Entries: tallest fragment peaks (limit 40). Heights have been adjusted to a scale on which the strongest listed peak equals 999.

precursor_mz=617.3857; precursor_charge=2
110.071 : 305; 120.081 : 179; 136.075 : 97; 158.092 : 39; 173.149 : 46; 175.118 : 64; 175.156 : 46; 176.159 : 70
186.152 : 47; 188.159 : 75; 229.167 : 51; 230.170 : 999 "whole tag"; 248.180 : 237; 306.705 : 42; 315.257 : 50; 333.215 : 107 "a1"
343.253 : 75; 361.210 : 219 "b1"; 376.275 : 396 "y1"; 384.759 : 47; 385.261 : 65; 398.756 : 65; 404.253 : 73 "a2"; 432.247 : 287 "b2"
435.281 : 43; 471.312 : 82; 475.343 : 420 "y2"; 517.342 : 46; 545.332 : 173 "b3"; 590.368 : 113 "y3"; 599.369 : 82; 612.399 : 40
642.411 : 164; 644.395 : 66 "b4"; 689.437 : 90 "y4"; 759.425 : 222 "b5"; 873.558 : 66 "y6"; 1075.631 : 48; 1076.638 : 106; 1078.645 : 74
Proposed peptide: [TMT6plex]-MAIVDVK[TMT6plex] [99%]
Mods: a TMT 6/10/11-plex tag on the N-terminus and a TMT 6/10/11-plex tag on K7; Calculated mass: 1232.7568 Da; Mass error: +0.0 ppm; Intensity explained: 59%; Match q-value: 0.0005; Protein's organism: Bos taurus; Neutral mass: 1232.757 Da; Specificity: one end was not made by the enzyme; Order not fixed by the main ion series: none

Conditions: The biological source of the sample is Bos taurus. Experimental condition: strain: Holstein; material: blood plasma. Peptides were produced with trypsin as the protease. Mass spectrometer used: Q Exactive Plus.